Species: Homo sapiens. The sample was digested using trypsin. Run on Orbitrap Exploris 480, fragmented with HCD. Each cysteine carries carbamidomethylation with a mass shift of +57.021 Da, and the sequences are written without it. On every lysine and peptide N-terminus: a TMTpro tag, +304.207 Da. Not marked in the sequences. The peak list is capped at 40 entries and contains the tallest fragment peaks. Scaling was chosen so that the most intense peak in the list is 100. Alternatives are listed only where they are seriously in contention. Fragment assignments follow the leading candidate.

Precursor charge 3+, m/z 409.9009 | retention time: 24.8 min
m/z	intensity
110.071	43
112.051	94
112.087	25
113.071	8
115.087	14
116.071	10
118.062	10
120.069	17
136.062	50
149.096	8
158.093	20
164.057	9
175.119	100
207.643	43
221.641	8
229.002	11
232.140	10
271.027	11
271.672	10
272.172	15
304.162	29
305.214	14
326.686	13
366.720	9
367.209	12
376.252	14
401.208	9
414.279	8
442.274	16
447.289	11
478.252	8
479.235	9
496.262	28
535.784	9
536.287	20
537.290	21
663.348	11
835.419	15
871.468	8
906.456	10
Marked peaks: 110.07 is immonium H, 112.09 is immonium R-NH3, 158.09 is y1-NH3, 175.12 is y1, 305.21 is whole tag, 326.69 is y5^2, 366.72 is b4^2, 376.25 is b1, 447.29 is b2, 478.25 is y4-H2O, 479.24 is y4-NH3, 496.26 is y4, 835.42 is y7-NH3
Matches:
1. AAERPSHR (0.99)
Chemical formula: C45[13C]7H87N17[15N]2O15
Mass error: +0.3 ppm
Share of listed intensity explained: 39%
Cleavages seen: 5 of 7
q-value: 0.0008
Protein's organism: Homo sapiens
Order not fixed by the main ion series: P5-H7